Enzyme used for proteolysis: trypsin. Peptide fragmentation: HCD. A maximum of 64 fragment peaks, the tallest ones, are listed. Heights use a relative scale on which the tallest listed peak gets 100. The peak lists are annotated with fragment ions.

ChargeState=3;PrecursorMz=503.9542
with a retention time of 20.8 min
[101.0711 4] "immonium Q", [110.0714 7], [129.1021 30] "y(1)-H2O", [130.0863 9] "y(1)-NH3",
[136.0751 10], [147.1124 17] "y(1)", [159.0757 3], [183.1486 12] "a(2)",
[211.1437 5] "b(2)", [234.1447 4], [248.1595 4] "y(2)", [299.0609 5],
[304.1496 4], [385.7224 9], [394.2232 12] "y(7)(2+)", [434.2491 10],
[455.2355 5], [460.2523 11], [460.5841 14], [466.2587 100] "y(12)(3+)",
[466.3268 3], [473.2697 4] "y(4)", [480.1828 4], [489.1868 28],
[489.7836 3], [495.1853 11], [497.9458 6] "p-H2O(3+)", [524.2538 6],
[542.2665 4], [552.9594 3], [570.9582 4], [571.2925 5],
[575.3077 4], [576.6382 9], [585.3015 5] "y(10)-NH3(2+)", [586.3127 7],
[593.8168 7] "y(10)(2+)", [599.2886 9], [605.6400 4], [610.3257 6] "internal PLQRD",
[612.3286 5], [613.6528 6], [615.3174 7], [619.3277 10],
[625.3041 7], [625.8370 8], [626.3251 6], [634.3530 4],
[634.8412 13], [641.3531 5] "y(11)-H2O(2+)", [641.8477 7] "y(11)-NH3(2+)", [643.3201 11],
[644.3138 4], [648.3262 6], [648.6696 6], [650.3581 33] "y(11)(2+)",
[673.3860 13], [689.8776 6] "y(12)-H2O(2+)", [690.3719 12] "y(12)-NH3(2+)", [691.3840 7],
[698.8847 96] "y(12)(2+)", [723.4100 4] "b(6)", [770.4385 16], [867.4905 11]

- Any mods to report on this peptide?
  Modifications to report: none.

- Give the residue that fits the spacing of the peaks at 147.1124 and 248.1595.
  The spacing of 101.0471 matches threonine (T), whose residue mass is 101.0477.

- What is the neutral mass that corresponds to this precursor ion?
  1508.841 Da, obtained as 3 × (m/z − 1.00728).

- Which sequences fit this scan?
  LPLQRDASRPQTK 0.99
Likely interfering peptide: RPSNSTPPPTQLSK (3+), giving y(2) 234.1447, b(4) 455.2355, b(5) 542.2665, y(6) 673.3860, y(7) 770.4385, y(8) 867.4905